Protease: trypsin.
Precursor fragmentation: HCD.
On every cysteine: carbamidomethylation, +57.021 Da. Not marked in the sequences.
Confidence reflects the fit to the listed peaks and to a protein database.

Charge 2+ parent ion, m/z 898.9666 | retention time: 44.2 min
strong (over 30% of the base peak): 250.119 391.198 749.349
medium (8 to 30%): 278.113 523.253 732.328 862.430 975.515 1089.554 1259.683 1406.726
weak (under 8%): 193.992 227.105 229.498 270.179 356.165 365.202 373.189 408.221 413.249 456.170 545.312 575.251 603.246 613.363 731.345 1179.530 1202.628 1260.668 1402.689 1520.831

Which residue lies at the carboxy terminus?
Lysine (K)

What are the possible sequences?
NYLFGLNLLPEDNFK, probability 99%

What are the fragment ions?
408.221 is y3, 523.253 is y4, 749.349 is y6, 862.430 is y7, 975.515 is y8, 1089.554 is y9, 1202.628 is y10, 1259.683 is y11, 1406.726 is y12, 278.113 is b2, 391.198 is b3, 731.345 is y6-18, 732.328 is y6-17, 373.189 is b3-18, 250.119 is a2, 456.170 is internal-PEDN

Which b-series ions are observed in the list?
b2 and b3.

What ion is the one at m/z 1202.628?
Peak at m/z 1202.628, assigned y10: the last 10 residues (LNLLPEDNFK), charge 1+.